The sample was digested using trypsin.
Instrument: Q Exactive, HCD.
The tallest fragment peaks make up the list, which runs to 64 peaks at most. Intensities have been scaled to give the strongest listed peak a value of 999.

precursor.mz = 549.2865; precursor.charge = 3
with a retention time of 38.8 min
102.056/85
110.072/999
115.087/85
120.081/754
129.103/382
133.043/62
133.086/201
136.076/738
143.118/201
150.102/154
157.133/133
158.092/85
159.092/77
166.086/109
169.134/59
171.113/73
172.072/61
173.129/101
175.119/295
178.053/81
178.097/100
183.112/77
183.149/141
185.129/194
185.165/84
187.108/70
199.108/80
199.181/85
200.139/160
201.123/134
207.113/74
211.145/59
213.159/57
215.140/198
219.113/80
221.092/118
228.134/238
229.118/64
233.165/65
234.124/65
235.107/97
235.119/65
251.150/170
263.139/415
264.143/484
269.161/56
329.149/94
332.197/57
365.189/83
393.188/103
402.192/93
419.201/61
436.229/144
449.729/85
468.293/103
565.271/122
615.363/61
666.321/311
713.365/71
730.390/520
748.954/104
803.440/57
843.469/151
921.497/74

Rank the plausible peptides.
RTPLFDLHTEFGGR - 0.99

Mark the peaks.
102.056	immonium E
110.072	immonium H
120.081	immonium F
158.092	y1-NH3
175.119	y1
393.188	y7-H2O(2+)
402.192	y7(2+)
419.201	y4-NH3
436.229	y4
449.729	y8-H2O(2+)
468.293	b4
565.271	y5
615.363	b5
666.321	y6
713.365	b6-NH3
730.390	b6
843.469	b7

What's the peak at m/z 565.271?
The peak at m/z 565.271 belongs to y5, i.e. the last 5 residues (EFGGR), charge 1+.

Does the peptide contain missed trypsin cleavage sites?
The chain stayed uncut after R1, which makes 1.

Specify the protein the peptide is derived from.
Aminomethyltransferase, mitochondrial (A0A1I8IRT3), residues 118 to 131 (not unique: other genes encoding it, 4).

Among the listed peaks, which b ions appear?
b4, b5, b6 and b7.